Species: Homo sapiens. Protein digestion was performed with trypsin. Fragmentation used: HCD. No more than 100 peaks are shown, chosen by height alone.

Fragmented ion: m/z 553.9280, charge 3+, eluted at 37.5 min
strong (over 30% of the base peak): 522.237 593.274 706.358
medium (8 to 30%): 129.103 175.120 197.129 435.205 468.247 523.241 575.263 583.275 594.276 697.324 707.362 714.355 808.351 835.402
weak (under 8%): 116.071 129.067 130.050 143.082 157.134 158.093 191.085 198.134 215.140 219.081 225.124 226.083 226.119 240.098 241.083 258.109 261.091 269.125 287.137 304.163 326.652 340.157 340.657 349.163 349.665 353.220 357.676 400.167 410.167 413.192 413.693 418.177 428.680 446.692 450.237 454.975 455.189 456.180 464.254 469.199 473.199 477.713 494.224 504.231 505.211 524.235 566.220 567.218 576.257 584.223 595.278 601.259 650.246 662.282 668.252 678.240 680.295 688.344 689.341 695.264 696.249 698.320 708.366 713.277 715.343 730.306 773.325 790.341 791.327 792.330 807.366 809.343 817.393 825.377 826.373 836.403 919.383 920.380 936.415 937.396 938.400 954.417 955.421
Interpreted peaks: 175.12 [y1]; 304.16 [y2]; 435.21 [y3]; 522.24 [y4]; 593.27 [y5]; 706.36 [y6]; 835.40 [y7]; 225.12 [b2]; 353.22 [b3]; 468.25 [b4]; 583.28 [b5]; 697.32 [b6]; 349.16 [b6^2]; 825.38 [b7]; 413.19 [b7^2]; 954.42 [b8]; 477.71 [b8^2]; 158.09 [y1-17]; 287.14 [y2-17]; 418.18 [y3-17]; 504.23 [y4-18]; 505.21 [y4-17]; 575.26 [y5-18]; 688.34 [y6-18]; 817.39 [y7-18]; 450.24 [b4-18]; 680.30 [b6-17]; 340.16 [b6-18^2]; 807.37 [b7-18]; 808.35 [b7-17]; 936.42 [b8-18]; 937.40 [b8-17]; 469.20 [b8-17^2]; 197.13 [a2]; 191.09 [int(SM-28)]; 219.08 [int(SM)]; 240.10 [int(QE-18)]; 258.11 [int(QE)]; 261.09 [int(ME)]; 473.20 [int(KDDN)]; 198.13 [a2 isotope]; 340.66 [b6-18^2 isotope]; 349.67 [b6^2 isotope]; 413.69 [b7^2 isotope]; 523.24 [y4 isotope]; 594.28 [y5 isotope]; 595.28 [y5 2nd isotope]; 689.34 [y6-18 isotope]; 707.36 [y6 isotope]; 708.37 [y6 2nd isotope]; 826.37 [b7 isotope]; 836.40 [y7 isotope]; 938.40 [b8-17 isotope]; 955.42 [b8 isotope]
Candidates, best first:
1) [Gln->pyro-Glu]-QIKDDNQEIASMER - 99%
PTMs: cyclisation to pyroglutamate on the N-terminus | Chemical formula: C67H110N20O27S | Calculated monoisotopic mass: 1658.7570 Da | Error: +3.1 ppm | Cleavages seen: 12 of 13 | Measured neutral mass: 1658.762 Da | Residues the ladder does not order: Q1-I2